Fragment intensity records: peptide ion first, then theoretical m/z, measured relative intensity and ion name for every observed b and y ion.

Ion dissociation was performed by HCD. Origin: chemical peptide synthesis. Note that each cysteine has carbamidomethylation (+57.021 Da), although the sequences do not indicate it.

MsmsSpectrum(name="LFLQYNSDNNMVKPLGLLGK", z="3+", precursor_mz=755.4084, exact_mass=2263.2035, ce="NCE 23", mzs=np.array([147.113, 204.134, 261.160, 317.218, 374.244, 413.281, 487.324, 502.302, 585.357, 642.379, 665.366, 697.461, 699.892, 743.408, 779.409, 800.430, 825.556, 866.441, 881.961, 924.624, 945.991, 981.468, 1002.533, 1076.067]), intensities=np.array([3, 4, 100, 3, 28, 2, 2, 21, 1, 5, 10, 11, 6, 25, 3, 52, 3, 1, 100, 2, 60, 1, 57, 3]), ann=["y1", "y2", "b2", "y3", "b3", "y8^2", "y5", "b4", "y11^2", "y12^2", "b5", "y7", "y13^2", "y14^2", "b6", "y15^2", "y8", "b7", "y16^2", "y9", "y17^2", "b8", "y18^2", "y19^2"])

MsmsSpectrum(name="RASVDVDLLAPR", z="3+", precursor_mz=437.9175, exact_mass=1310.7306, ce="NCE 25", mzs=np.array([136.589, 158.092, 172.108, 175.119, 228.146, 228.650, 265.140, 272.172, 285.192, 314.674, 315.178, 342.706, 343.209, 372.188, 392.240, 414.246, 428.730, 456.293, 485.272, 520.790, 529.273, 569.377, 628.341, 684.404, 743.368, 783.472, 856.452, 898.499, 969.536]), intensities=np.array([1, 1, 1, 7, 1, 4, 2, 17, 5, 5, 3, 1, 82, 5, 1, 9, 3, 100, 1, 1, 70, 27, 20, 25, 97, 1, 30, 1, 1]), ann=["y2^2", "b3^2", "y3^2", "y1", "b2", "y4^2", "b5^2", "y2", "y5^2", "b6^2", "b3", "y6^2", "y3", "b7^2", "y7^2", "b4", "b8^2", "y4", "b9^2", "b10^2", "b5", "y5", "b6", "y6", "b7", "y7", "b8", "y8", "b9"])

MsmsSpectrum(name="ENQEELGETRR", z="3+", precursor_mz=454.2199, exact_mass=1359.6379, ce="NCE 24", mzs=np.array([175.119, 216.638, 244.093, 281.159, 309.670, 366.212, 372.151, 430.733, 432.268, 495.254, 559.283, 616.305, 618.332, 630.237]), intensities=np.array([1, 6, 5, 3, 53, 57, 1, 83, 1, 100, 76, 17, 1, 1]), ann=["y1", "y3^2", "b2", "y4^2", "y5^2", "y6^2", "b3", "y7^2", "y3", "y8^2", "y9^2", "y10^2", "y5", "b5"])